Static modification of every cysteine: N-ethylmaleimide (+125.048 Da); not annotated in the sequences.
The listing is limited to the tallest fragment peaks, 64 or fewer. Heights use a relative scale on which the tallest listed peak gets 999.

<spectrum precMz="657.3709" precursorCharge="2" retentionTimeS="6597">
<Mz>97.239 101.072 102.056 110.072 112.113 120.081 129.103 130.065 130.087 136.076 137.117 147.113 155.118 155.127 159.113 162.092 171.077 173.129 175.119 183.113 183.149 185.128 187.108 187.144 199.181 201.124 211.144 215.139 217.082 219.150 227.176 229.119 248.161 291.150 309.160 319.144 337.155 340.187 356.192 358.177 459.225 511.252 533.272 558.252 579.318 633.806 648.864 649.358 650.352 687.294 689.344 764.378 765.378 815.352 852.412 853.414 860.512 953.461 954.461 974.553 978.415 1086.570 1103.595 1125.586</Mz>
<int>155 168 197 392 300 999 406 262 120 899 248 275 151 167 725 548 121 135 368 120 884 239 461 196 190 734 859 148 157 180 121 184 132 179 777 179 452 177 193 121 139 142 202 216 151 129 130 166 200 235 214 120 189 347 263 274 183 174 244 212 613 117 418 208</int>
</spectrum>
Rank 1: [Delta:H(2)C(2)]-LAENGLELSLTK (85%)
Mods: an acetaldehyde adduct on the N-terminus; Intensity explained: 24%; Bonds covered: 6 of 11; Observed mass: 1312.727 Da
Annotated peaks: y1 (147.113); y2 (248.161); y8 (860.512); y9 (974.553); y10 (1103.595); b2 (211.144); b3 (340.187); b5 (511.252); y1-H2O (129.103); y1-NH3 (130.087); y10-NH3 (1086.570); a1 (112.113); a2 (183.149); prec-NH3(2+) (648.864); imm(E) (102.056)

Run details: Sampled organism(s): Drosophila melanogaster. Conditions of this sample: strain: S2R+; material: cells; silac mix: Hakai knockdown (heavy) vs lacZ control knockdown (light), forward. Cleaved with trypsin. Which instrument and fragmentation? Q Exactive Plus and HCD.